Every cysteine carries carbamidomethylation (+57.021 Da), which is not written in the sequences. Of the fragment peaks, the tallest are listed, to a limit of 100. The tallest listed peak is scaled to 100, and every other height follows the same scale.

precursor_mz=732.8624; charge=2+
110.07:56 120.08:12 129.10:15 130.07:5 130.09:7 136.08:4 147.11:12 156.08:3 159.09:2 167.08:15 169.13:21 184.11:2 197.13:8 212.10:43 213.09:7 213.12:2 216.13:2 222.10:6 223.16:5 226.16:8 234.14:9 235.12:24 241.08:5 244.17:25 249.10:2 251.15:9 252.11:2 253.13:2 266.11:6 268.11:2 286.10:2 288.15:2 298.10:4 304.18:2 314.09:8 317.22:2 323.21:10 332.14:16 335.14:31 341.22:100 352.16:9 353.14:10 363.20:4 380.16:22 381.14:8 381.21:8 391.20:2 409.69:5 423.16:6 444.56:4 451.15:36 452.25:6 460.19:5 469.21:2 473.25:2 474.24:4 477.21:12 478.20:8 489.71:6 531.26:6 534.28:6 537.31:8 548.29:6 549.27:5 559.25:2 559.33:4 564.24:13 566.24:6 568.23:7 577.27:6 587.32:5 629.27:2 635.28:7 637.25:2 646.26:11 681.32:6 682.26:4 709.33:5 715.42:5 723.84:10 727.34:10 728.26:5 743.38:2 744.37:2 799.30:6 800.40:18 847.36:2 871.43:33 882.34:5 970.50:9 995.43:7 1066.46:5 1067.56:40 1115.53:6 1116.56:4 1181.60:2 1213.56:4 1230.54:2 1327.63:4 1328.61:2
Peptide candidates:
1) EGPNPVAGSWEPPK, probability 99%
Elemental formula: C66H97N17O21; Protein's organism: Homo sapiens; Measured neutral mass: 1463.710 Da
Interpreted peaks: 147.11 = y1+ +K; 244.17 = y2+ +P; 341.22 = y3+ +P; 743.38 = y6+ +SWE; 800.40 = y7+ +G; 871.43 = y8+ +A; 970.50 = y9+ +V; 1067.56 = y10+ +P; 534.28 = y10++; 1181.60 = y11+ +N; 129.10 = y1-H2O+; 130.09 = y1-NH3+; 226.16 = y2-H2O+; 323.21 = y3-H2O+; 452.25 = y4-H2O+; 266.11 = b3-H2O+; 380.16 = b4-H2O+; 381.14 = b4-NH3+; 477.21 = b5-H2O+; 478.20 = b5-NH3+; 577.27 = b6-NH3+; 159.09 = imm. W

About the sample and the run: Sample from Homo sapiens. Fragmentation | HCD.